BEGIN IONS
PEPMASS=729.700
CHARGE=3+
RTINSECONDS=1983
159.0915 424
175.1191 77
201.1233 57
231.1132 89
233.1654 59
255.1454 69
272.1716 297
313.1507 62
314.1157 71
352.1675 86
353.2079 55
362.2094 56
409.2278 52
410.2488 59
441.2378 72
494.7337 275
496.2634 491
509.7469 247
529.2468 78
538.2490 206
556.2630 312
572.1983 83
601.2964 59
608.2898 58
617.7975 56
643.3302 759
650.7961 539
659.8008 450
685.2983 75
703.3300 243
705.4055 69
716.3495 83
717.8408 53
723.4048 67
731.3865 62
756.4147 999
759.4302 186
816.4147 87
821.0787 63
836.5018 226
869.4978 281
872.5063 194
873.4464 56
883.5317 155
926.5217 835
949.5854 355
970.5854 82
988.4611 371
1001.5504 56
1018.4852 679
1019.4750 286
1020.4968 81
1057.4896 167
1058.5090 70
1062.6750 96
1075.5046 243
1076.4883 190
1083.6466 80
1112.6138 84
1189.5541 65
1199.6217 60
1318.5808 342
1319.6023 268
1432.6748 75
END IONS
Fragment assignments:
mz,ion
175.1191,y(1) +R
272.1716,y(2) +P
409.2278,y(3) +H
496.2634,y(4) +S
643.3302,y(5) +F
756.4147,y(6) +L
869.4978,y(7) +I
926.5217,y(8) +G
1112.6138,y(9) +W
1199.6217,y(10) +S
441.2378,b(3) +RFH
556.2630,b(4) +D
703.3300,b(5) +F
352.1675,b(5) 2+
816.4147,b(6) +L
873.4464,b(7) +G
988.4611,b(8) +D
494.7337,b(8) 2+
1075.5046,b(9) +S
538.2490,b(9) 2+
1318.5808,b(11) +WG
659.8008,b(11) 2+
716.3495,b(12) 2+ +I
255.1454,y(2)-NH3
1057.4896,b(9)-H2O
529.2468,b(9)-H2O 2+
650.7961,b(11)-H2O 2+
159.0915,immonium W
Top candidate: RFHDFLGDSWGILFSHPR
Confidence: high, 99%
Runners-up: n/a
Modifications: none | Molecular formula: C103H143N29O25 | Explained intensity: 64% | Protein's organism: Homo sapiens

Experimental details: Sample: Homo sapiens. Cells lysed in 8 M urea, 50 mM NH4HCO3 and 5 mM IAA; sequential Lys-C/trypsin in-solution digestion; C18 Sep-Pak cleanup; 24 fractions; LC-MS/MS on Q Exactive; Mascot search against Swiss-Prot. Sample conditions: run type: fraction series; strain: MHCC97H; material: cells; health: hepatocellular carcinoma; method: Q Exactive, data-dependent LC-MS/MS; fraction: fraction 21. Fragmented by HCD.